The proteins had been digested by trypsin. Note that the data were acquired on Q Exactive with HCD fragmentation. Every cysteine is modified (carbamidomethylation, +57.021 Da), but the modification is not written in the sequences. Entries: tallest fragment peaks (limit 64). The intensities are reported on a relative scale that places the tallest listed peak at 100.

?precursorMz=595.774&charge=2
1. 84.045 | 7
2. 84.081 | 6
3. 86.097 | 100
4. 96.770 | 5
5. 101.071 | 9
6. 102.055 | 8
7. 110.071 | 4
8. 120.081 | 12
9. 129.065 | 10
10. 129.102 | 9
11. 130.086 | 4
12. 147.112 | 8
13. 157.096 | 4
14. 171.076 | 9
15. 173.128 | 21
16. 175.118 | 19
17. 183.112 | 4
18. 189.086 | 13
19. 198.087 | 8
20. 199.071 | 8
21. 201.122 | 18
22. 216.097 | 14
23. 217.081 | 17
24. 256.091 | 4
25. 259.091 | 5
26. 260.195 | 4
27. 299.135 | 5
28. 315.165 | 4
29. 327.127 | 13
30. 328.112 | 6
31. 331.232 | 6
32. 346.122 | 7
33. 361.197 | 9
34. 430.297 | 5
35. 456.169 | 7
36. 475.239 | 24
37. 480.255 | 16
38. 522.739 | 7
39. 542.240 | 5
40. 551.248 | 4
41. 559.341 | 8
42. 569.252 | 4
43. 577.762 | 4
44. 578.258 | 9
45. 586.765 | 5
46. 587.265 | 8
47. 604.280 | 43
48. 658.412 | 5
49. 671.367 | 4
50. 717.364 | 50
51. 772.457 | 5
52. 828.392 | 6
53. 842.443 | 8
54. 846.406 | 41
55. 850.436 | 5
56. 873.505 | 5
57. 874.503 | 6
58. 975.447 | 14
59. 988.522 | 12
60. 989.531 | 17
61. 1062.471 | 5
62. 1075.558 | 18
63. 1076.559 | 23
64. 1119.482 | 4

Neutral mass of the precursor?
Applying (m/z − 1.00728) × 2 yields 1189.533 Da.

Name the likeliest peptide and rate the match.
AGSEELENWR
Match confidence: high

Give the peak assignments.
* 84.05 = immonium E-H2O
* 86.10 = immonium L/I
* 101.07 = a2
* 102.06 = immonium E
* 129.07 = b2
* 175.12 = y1
* 189.09 = int(SE-CO)
* 198.09 = b3-H2O
* 199.07 = int(SE-H2O)
* 216.10 = b3
* 217.08 = int(SE)
* 259.09 = int(EE)
* 327.13 = b4-H2O
* 328.11 = int(SEE-H2O)
* 346.12 = int(SEE)
* 361.20 = y2
* 456.17 = b5-H2O
* 475.24 = y3
* 522.74 = y8-H2O++
* 551.25 = y9-H2O++
* 569.25 = b6-H2O
* 586.77 = parent-H2O++
* 587.27 = b6
* 604.28 = y4
* 717.36 = y5
* 828.39 = y6-H2O
* 846.41 = y6
* 975.45 = y7
* 1062.47 = y8
Probably co-isolated: ISDTNVEVALK, 2+, precursor 594.83. Ions: y1 147.11, b2 201.12, y2 260.20, y3 331.23, y4 430.30, y5 559.34, y6 658.41, y7 772.46, y8 873.51, y9 988.52, y10 1075.56